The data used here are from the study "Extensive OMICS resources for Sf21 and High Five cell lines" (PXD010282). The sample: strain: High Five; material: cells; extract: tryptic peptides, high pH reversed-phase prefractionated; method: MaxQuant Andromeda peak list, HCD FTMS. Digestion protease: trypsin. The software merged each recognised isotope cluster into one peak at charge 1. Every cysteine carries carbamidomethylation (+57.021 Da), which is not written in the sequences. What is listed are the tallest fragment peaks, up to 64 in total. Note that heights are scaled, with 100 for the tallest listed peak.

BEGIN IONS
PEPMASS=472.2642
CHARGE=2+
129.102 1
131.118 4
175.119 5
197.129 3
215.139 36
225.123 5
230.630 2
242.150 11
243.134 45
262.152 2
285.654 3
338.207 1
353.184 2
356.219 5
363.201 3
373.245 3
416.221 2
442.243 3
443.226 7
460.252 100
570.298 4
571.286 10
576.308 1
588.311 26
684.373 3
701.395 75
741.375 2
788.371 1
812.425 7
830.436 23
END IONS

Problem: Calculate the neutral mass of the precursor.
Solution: Take the m/z, subtract 1.00728, multiply what remains by 2, and you get 942.514 Da.

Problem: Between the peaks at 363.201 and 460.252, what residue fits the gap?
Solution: Gap 97.051: proline (P), residue mass 97.053.

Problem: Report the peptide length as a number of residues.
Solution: The peptide has 8 residues.

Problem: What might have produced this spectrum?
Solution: LELQPTSR (confident)

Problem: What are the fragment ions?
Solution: 460.25 = y4, 701.40 = y6, 243.13 = b2, 215.14 = a2, 588.31 = y5, 830.44 = y7, 242.15 = internal-LQ, 571.29 = y5-NH3, 443.23 = y4-NH3, 812.43 = y7-H2O, 225.12 = b2-H2O, 356.22 = b3, 175.12 = y1, 570.30 = y5-H2O, 442.24 = y4-H2O, 684.37 = y6-NH3, 285.65 = y5-H2O^2+, 363.20 = y3, 230.63 = y4^2+, 262.15 = y2, 338.21 = b3-H2O

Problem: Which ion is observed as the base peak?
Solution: That's y4 at m/z 460.252, in other words the last 4 residues (PTSR), charge 1+.

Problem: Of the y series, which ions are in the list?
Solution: y1, y2, y3, y4, y5, y6 and y7.

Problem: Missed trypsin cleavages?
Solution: The peptide contains none.